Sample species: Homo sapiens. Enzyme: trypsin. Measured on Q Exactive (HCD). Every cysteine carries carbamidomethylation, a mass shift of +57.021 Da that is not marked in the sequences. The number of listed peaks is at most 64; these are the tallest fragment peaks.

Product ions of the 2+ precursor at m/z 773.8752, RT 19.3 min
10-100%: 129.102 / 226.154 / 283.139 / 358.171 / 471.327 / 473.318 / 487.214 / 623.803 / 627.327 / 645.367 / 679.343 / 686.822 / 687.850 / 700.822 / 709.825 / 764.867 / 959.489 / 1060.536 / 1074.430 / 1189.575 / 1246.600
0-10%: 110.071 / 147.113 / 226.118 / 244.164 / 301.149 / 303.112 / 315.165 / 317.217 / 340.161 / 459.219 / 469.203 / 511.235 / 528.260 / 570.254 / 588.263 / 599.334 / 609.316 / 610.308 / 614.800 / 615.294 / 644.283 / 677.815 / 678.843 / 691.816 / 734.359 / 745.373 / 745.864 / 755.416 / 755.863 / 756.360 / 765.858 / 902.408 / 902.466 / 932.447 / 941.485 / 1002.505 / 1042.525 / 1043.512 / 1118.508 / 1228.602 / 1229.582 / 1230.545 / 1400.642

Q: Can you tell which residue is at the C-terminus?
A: Lysine (K)

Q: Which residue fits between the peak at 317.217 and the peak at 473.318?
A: Taking the difference yields 156.101, in agreement with arginine (R), residue mass 156.101.

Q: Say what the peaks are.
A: y1+ 147.11 | y3+ 317.22 | y4+ 473.32 | y6+ 645.37 | y8+ 902.47 | y9+ 959.49 | y10+ 1060.54 | y11+ 1189.58 | y12+ 1246.60 | y12++ 623.80 | y13++ 687.85 | b3+ 301.15 | b4+ 358.17 | b5+ 487.21 | b6+ 588.26 | b11+ 1074.43 | b13++ 644.28 | b14+ 1400.64 | b14++ 700.82 | y1-H2O+ 129.10 | y7-H2O+ 755.42 | y9-H2O+ 941.49 | y10-H2O+ 1042.53 | y10-NH3+ 1043.51 | y12-NH3+ 1229.58 | y12-H2O++ 614.80 | y12-NH3++ 615.29 | y13-H2O++ 678.84 | y13-NH3++ 679.34 | b3-H2O+ 283.14 | b4-H2O+ 340.16 | b5-H2O+ 469.20 | b6-H2O+ 570.25 | b14-H2O++ 691.82 | a5+ 459.22 | precursor-H2O++ 764.87 | internal KGE 315.17

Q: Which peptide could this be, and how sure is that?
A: {"GDKGETGEQGDRGIK": 0.99}

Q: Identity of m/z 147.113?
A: It is y1+ at m/z 147.113: the last residue (K), charge 1+.

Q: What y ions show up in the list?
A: y1, y3, y4, y6, y8, y9, y10, y11, y12 and y13.